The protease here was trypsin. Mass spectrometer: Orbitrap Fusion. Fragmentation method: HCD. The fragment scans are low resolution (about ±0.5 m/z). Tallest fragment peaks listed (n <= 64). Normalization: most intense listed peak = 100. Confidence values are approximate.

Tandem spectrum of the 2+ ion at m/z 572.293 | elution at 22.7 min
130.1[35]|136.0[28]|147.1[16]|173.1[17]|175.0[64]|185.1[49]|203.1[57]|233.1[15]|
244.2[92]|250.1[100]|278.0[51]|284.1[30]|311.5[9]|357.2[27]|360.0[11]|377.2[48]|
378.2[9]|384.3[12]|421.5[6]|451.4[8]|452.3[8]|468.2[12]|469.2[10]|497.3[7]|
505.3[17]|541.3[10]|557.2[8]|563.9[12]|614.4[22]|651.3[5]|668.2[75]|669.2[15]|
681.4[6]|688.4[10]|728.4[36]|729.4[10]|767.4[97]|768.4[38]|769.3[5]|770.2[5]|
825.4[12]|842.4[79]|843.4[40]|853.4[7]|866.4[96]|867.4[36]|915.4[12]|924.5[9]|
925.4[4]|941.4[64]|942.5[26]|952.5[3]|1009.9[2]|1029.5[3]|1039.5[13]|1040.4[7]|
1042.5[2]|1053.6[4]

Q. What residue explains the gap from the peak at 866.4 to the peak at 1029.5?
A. The two peaks differ by 163.1; this matches tyrosine (Y), residue mass 163.1.

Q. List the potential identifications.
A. NYVVYQTTR
Conf.: very high, 99%

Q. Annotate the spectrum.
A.
ion	m/z
imm. Y	136.0
y1	175.0
a2	250.1
b2	278.0
b3-NH3 or y3-NH3	360.0
y3 or b3	377.2
y6++	384.3
y4	505.3
y5-NH3	651.3
y5	668.2
y5 isotope	669.2
y6	767.4
y6 isotope	768.4
y7	866.4
y7 isotope	867.4
b8-NH3	952.5
y8	1029.5

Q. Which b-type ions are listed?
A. b2.

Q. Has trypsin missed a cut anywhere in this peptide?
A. There are none.